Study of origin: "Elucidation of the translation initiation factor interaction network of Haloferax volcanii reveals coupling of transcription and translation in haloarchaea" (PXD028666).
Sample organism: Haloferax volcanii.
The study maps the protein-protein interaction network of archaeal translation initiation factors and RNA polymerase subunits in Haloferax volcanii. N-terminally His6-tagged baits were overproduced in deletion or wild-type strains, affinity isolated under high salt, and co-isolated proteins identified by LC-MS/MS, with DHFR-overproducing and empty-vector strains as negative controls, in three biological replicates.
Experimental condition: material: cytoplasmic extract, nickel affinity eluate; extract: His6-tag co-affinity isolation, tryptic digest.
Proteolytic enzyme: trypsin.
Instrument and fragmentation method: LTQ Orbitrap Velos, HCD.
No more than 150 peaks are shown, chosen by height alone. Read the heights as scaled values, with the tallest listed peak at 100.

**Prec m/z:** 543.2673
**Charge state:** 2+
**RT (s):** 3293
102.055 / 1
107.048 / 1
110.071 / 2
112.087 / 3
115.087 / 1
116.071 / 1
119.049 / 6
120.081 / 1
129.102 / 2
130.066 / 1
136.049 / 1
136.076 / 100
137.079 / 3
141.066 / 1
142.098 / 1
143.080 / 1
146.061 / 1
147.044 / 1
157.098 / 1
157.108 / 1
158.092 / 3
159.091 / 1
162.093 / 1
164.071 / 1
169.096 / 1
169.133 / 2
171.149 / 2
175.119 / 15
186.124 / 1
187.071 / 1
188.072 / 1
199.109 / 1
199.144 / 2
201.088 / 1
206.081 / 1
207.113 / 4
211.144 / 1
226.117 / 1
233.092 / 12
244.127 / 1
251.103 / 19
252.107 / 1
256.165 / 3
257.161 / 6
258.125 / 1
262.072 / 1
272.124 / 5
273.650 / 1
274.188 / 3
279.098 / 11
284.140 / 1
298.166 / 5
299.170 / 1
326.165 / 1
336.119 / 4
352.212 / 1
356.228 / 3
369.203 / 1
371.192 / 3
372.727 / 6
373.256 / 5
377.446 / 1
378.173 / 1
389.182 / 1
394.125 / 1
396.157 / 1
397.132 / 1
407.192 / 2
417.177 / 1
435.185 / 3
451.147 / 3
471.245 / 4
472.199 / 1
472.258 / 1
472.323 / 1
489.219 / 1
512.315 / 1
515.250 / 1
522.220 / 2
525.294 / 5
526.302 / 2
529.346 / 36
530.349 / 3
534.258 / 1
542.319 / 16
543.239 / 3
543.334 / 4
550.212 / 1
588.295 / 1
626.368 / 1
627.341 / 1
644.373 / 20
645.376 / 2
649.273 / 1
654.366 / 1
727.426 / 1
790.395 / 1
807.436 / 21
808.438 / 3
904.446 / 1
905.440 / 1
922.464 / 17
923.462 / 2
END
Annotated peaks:
y1 175.12
y2 274.19
y3 373.26
y4 472.32
y5 529.35
y6 644.37
y7 807.44
y8 922.46
b2 279.10
y1-H2O 157.11
y1-NH3 158.09
y2-NH3 257.16
y3-NH3 356.23
y5-NH3 512.32
y6-H2O 626.37
y6-NH3 627.34
y8-H2O 904.45
a2 251.10
precursor-H2O^2 534.26
internal-GV-CO 129.10
internal-GV 157.10
internal-VV-CO 171.15
internal-VV 199.14
internal-GVV 256.17
internal-DGV 272.12
internal-YDG 336.12
internal-DGVV 371.19
internal-DYD 394.13
internal-YDGV 435.19
internal-DYDG 451.15
immonium R-NH3 112.09
immonium Y 136.08
immonium Y+i 137.08
a2+i 252.11
y5+i 530.35
y6+i 645.38
y7+i 808.44
y8+i 923.46
Plausible peptides:
- YDYDGVVVR | very strong
Error: +1.0 ppm; Matched intensity: 74%; Bonds covered: 8 of 8; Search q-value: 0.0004; Protein match: Ribonuclease P protein component 3 (rnp3, A0A8T5D078); Protein positions: 25-33; Order not fixed by the main ion series: none